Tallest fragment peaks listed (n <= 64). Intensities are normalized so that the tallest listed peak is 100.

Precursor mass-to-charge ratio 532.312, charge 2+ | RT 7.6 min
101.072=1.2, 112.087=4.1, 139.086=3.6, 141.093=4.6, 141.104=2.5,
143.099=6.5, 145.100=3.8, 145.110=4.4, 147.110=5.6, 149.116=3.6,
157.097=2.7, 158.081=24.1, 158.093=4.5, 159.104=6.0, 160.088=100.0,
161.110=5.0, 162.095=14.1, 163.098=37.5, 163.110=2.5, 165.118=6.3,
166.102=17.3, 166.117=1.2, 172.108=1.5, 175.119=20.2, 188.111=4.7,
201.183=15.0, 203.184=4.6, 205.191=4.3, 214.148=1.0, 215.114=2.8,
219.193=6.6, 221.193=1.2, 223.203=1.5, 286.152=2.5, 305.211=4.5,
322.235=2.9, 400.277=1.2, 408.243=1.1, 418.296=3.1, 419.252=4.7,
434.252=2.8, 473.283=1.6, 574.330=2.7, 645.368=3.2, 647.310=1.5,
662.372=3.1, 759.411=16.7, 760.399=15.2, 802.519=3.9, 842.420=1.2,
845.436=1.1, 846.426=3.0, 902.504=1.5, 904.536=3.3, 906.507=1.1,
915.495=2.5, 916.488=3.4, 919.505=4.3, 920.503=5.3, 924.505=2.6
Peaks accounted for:
112.087	Imm-R-NH3
158.093	y1-NH3
175.119	y1
215.114	y2-NH3
286.152	y3-NH3
305.211	tag ion
419.252	b1
473.283	y5
574.330	y6
645.368	y7
662.372	b4
Hits:
#1 [iTRAQ8plex]-NATAVAGR [0.90]
PTMs: an iTRAQ 8-plex tag on the N-terminus | Theoretical neutral mass: 1062.6089 Da | Share of listed intensity explained: 13% | Species: Acanthochromis polyacanthus | Precursor neutral mass: 1062.609 Da | Residues whose order the peaks leave open: V5-G7

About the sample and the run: The sample was taken from Acanthochromis polyacanthus. Sample details: material: whole brain; time: juvenile, 5 weeks old; extract: protein, tryptic peptides, SCX fractionated; mixed channels: control and elevated CO2 (short-term, long-term, inter-generational) for sensitive and tolerant parental phenotypes. Enzyme used for proteolysis: trypsin. MS used: Q Exactive HF.